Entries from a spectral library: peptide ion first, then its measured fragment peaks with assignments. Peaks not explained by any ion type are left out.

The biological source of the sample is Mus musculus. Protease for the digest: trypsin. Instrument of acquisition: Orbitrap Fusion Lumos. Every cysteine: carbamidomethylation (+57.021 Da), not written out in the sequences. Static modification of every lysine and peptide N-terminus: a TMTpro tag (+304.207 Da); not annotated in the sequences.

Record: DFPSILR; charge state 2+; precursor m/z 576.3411
112.087 6 immonium R-17
120.080 25 immonium F
157.108 3 y(1)-18
158.092 21 y(1)-17
175.118 60 y(1)
271.174 10 y(2)-17
280.165 5 int PSI-18
288.202 5 y(2)
298.175 6 int PSI
305.214 25 intact tag
332.160 4 int FPS
420.241 21 b(1)
567.309 16 b(2)
568.345 8 y(5)-17
585.371 11 y(5)
714.429 5 y(6)-18
715.413 7 y(6)-17
732.439 100 y(6)
733.383 8 b(4)-18
751.393 16 b(4)
836.481 3 a(5)
864.478 5 b(5)
Chance of being right: 90%

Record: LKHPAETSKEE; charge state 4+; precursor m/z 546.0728
110.071 16 immonium H
148.060 1 y(1)
259.092 4 y(2)-18
298.139 7 int PAE
305.214 26 intact tag
390.303 4 a(1)
399.186 2 int PAET
418.298 9 b(1)
603.378 2 int TSK-18
621.388 2 int TSK
709.404 6 y(3)
750.430 3 int ETSK
778.426 2 y(4)-18
796.436 9 y(4)
822.604 6 a(2)
850.599 53 b(2)
879.472 3 y(5)-18
897.483 9 y(5)
959.663 34 a(3)
987.658 100 b(3)
1008.514 2 y(6)-18
1026.525 6 y(6)
1097.562 3 y(7)
1155.748 8 b(5)
1194.614 2 y(8)
1284.790 9 b(6)
1367.825 3 b(7)-18
Chance of being right: 99%

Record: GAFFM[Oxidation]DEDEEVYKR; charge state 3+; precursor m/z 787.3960
120.080 75 immonium F
136.075 41 immonium Y
157.108 9 y(1)-18
158.092 17 y(1)-17
175.118 100 y(1)
305.214 82 intact tag
362.235 21 b(1)
374.119 10 int EDE
405.276 12 a(2)
433.273 41 b(2)
552.345 22 a(3)
580.340 55 b(3)
699.414 31 a(4)
727.407 27 b(4)
753.457 19 y(3)-17
925.474 17 b(6)-64
998.586 10 y(5)
1127.637 55 y(6)
1371.708 15 y(8)
1569.768 27 y(10)-64
1716.843 17 y(11)-64
1981.910 12 y(13)-17
Chance of being right: 99%

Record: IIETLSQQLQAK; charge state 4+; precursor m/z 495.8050
183.112 2 int LS-18
187.144 6 int TL-28
197.128 5 int TL-18
198.087 2 int SQ-18
201.123 2 int LS
213.086 4 int ET-18
214.155 3 int QL-28
215.139 4 int TL
216.097 19 int SQ
225.123 3 int IE-18
226.163 2 y(1)^2+
231.097 1 int ET
242.149 5 int QL
243.133 2 int IE
257.124 5 int QQ
305.214 18 intact tag
344.156 14 int SQQ
370.208 3 int QQL
390.303 22 a(1)
418.298 100 b(1)
430.229 2 int TLSQ
451.319 60 y(1)
457.240 7 int LSQQ
503.387 3 a(2)
522.356 82 y(2)
531.381 61 b(2)
632.403 10 y(3)-18
632.431 2 a(3)
633.388 26 y(3)-17
650.414 34 y(3)
660.424 51 b(3)
733.477 3 a(4)
743.461 30 b(4)-18
746.472 2 y(4)-17
761.471 36 b(4)
763.497 15 y(4)
856.544 15 b(5)-18
874.548 6 b(5)
891.557 4 y(5)
943.576 13 b(6)-18
961.586 4 b(6)
1071.634 7 b(7)-18
1199.692 3 b(8)-18
1217.703 3 b(8)
Chance of being right: 99%

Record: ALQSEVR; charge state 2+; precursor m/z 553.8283
112.087 5 immonium R-17
157.108 3 y(1)-18
158.092 17 y(1)-17
175.119 77 y(1)
257.160 17 y(2)-17
305.214 31 intact tag
327.130 4 int QSE-18
345.140 4 int QSE
348.257 9 a(1)
376.252 40 b(1)
403.230 5 y(3)
458.224 3 int LQSE
473.235 5 y(4)-17
489.335 29 b(2)
490.262 9 y(4)
589.399 3 a(3)
601.294 5 y(5)-17
617.394 24 b(3)
618.320 7 y(5)
676.431 4 a(4)
686.415 10 b(4)-18
704.425 17 b(4)
714.378 3 y(6)-17
731.404 10 y(6)
805.473 10 a(5)
815.457 8 b(5)-18
833.468 27 b(5)
1106.648 100 p
Chance of being right: 99%